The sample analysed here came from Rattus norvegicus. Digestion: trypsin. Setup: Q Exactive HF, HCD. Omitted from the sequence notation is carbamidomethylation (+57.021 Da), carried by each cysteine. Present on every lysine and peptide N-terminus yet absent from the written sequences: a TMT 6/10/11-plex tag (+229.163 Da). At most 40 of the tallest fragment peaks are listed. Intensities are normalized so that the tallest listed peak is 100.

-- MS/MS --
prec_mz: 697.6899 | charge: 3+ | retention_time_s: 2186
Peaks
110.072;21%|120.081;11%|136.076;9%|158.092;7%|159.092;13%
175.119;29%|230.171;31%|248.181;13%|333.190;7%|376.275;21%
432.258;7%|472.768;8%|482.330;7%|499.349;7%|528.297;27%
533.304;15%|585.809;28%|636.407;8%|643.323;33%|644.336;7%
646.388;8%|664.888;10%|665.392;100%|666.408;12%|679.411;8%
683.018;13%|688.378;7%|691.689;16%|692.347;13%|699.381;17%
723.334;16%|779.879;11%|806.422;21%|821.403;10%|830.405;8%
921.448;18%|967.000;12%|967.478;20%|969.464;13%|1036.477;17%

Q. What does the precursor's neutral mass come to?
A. Mass (neutral) 2090.048 Da, computed as (m/z − 1.00728) × 3.

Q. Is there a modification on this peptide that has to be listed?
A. Negative.

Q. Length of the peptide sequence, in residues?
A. 16 residues in total.

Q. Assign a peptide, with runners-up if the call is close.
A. LRPGWTDDDCLTVGTR - secure, 99%

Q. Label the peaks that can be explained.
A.
175.119: y1
333.190: y3
432.258: y4
533.304: y5
646.388: y6
806.422: y7
921.448: y8
1036.477: y9
528.297: b7(2+)
585.809: b8(2+)
643.323: b9(2+)
723.334: b10(2+)
779.879: b11(2+)
830.405: b12(2+)
158.092: y1-NH3
482.330: b2-NH3
636.407: b4-NH3
821.403: b12-H2O(2+)
691.689: p-H2O(3+)
159.092: W immonium
230.171: whole tag

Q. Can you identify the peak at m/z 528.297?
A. m/z 528.297, ion b7(2+), the first 7 residues (LRPGWTD), charge 2+.

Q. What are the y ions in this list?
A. y1, y3, y4, y5, y6, y7, y8 and y9.